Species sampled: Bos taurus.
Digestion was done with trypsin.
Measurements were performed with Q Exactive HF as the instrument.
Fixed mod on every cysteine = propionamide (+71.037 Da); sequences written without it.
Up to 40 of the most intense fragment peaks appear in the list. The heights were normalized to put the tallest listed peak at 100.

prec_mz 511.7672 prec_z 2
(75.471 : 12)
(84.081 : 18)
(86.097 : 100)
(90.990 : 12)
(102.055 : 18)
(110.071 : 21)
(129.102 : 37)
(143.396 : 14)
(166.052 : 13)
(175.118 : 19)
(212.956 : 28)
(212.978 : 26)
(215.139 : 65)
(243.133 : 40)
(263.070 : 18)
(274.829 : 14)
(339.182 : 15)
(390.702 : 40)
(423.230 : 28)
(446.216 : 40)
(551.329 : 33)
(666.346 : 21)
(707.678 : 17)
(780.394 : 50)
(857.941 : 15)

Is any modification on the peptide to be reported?
No modification to report.

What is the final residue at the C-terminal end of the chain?
It is arginine (R).

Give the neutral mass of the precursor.
1021.520 Da, calculated as (m/z − 1.00728) × 2.

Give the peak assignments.
imm. K-NH3 84.08; imm. L/I 86.10; imm. E 102.06; y_1 175.12; a_2 215.14; b_2 243.13; y_6++ 390.70; y_3 423.23; y_7-H2O++ 446.22; y_4 551.33; y_5 666.35; y_6 780.39

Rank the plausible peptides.
LENDKTFR
Confidence in the match: high

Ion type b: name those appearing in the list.
b2.

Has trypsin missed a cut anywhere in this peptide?
1 skipped, after K5.